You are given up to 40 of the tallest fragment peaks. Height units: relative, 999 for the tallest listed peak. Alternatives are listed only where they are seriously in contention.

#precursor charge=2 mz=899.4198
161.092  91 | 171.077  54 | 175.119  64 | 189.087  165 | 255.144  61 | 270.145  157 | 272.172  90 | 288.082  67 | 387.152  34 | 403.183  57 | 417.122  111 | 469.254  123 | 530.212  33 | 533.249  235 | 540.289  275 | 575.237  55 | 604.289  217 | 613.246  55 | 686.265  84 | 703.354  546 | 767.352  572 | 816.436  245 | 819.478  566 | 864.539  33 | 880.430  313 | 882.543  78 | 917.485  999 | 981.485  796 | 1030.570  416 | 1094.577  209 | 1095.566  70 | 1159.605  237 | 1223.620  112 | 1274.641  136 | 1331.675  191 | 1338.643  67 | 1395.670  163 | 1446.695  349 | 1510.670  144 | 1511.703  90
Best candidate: TSVDGDEITIYAGGM[Oxidation]PR
Confidence in the match: very strong, 99%
Formula: C75H120N20O29S
Precursor mass error: -0.0 ppm
Bonds covered: 13 of 16
What each peak is:
  161.09 a2
  171.08 b2-18
  175.12 y1
  189.09 b2
  255.14 y2-17
  270.15 b3-18
  272.17 y2
  288.08 internal DGD
  387.15 internal VDGD
  403.18 b4
  469.25 y5-64
  533.25 y5
  540.29 y6-64
  575.24 b6
  604.29 y6
  686.27 b7-18
  703.35 y7-64
  767.35 y7
  816.44 y8-64
  880.43 y8
  917.49 y9-64
  981.49 y9
  1030.57 y10-64
  1094.58 y10
  1223.62 y11
  1274.64 y12-64
  1338.64 y12
  1395.67 y13
  1446.70 y14-64
  1510.67 y14

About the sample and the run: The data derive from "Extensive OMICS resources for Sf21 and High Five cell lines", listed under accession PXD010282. The study covers Spodoptera frugiperda and Trichoplusia ni. Recorded for this sample: strain: High Five; material: cells; extract: tryptic peptides, high pH reversed-phase prefractionated; method: MaxQuant Andromeda peak list, HCD FTMS. Proteolytic enzyme: trypsin. Multiply charged fragments may be listed at their singly charged m/z, since the data were charge-deconvoluted.